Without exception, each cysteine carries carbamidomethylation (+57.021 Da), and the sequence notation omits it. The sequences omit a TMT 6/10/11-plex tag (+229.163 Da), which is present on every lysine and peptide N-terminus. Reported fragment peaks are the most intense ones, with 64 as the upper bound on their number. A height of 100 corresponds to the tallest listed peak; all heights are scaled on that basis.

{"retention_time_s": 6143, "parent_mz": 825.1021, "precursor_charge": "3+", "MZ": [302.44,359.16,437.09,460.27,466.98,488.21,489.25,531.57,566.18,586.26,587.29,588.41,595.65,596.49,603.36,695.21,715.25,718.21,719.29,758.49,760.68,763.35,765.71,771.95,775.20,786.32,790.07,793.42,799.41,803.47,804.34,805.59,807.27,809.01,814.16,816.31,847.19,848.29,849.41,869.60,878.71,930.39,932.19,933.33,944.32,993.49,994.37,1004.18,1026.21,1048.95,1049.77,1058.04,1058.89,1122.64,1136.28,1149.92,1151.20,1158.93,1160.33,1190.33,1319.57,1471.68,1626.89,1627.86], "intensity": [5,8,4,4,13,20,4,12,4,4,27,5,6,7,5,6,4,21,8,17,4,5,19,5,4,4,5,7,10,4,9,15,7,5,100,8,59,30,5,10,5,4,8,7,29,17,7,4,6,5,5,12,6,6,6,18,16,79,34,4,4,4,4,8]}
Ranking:
#1 EEVMEPPLEEESLEAKR (confidence 99%)
PTMs: only the fixed ones; Formula: C101[13C]8H179N23[15N]2O37S; Share of listed intensity explained: 56%; Cleavages seen: 12 of 16; Stretches of unproven order: P7-L8, S12-E14, A15-K16
Labelled peaks: y3 (603.36), y6(2+) (466.98), y7(2+) (531.57), y8(2+) (595.65), y9 (1319.57), y11(2+) (765.71), y12 (1626.89), y12(2+) (814.16), y15(2+) (993.49), y16(2+) (1058.04), b1 (359.16), b2 (488.21), b3 (587.29), b4 (718.21), b5 (847.19), b6 (944.32), b16(2+) (1149.92), y4-17 (715.25), y13-18(2+) (869.60), y16-18(2+) (1048.95), a2 (460.27), b2+i (489.25), b3+i (588.41), b4+i (719.29), b5+i (848.29)

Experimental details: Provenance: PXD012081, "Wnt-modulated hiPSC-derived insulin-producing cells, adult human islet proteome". The specimen is from Homo sapiens. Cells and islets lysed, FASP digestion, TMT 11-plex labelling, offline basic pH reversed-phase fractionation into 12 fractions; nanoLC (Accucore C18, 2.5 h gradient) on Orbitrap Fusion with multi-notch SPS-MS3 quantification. Sample details: run type: fraction series; material: hiPSC-derived pancreatic endocrine cells and adult pancreatic islets (mixed in TMT pool); extract: basic pH reversed-phase peptide fraction. Enzyme: trypsin. The mass spectrometer used was Orbitrap Fusion, with CID as the fragmentation method. Fragment m/z values are accurate only to about 0.5.